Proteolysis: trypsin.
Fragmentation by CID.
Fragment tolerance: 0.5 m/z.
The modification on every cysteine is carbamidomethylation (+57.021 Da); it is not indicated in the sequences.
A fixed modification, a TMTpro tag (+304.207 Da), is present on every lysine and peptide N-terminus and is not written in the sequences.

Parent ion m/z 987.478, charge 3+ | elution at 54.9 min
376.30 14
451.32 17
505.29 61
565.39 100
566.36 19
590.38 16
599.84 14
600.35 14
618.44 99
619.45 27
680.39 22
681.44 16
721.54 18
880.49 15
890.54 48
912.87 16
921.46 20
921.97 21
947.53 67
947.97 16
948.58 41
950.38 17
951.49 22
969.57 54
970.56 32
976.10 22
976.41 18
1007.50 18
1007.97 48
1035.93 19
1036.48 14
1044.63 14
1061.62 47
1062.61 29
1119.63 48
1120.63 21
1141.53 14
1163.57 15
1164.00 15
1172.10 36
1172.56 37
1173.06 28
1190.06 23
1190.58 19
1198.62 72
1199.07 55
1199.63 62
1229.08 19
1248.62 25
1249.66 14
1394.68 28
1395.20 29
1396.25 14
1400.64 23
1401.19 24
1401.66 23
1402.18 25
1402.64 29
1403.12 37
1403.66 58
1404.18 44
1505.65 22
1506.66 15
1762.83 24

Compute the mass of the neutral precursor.
Multiplying (m/z − 1.00728) by 3 gives a neutral mass of 2959.412 Da.

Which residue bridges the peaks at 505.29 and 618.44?
The gap is 113.15, which matches leucine or isoleucine (L/I), residue mass 113.08.

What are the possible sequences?
AEIPCEDEQEQEHNGPLDNK, 99%

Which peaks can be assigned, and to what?
451.32: y1+ | 565.39: y2+ | 680.39: y3+ | 890.54: y5+ | 947.53: y6+ | 1061.62: y7+ | 599.84: y8++ | 921.46: y13++ | 1172.10: y17++ | 376.30: b1+ | 505.29: b2+ | 618.44: b3+ | 1119.63: b7+ | 1248.62: b8+ | 1505.65: b10+ | 1762.83: b12+ | 950.38: b13++ | 1007.50: b14++ | 1035.93: b15++ | 1044.63: y7-NH3+ | 600.35: b3-H2O+ | 590.38: a3+ | 1198.62: y8+ or b18++ | 566.36: y2+ M+1 | 619.45: b3+ M+1 | 1062.61: y7+ M+1 | 1120.63: b7+ M+1 | 1249.66: b8+ M+1 | 1506.66: b10+ M+1

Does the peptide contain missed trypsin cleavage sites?
No, none.

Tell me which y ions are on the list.
y1, y2, y3, y5, y6, y7, y8, y13 and y17.

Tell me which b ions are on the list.
b1, b2, b3, b7, b8, b10, b12, b13, b14 and b15.

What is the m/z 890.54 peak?
The peak at m/z 890.54 is y5+: the last 5 residues (PLDNK), charge 1+.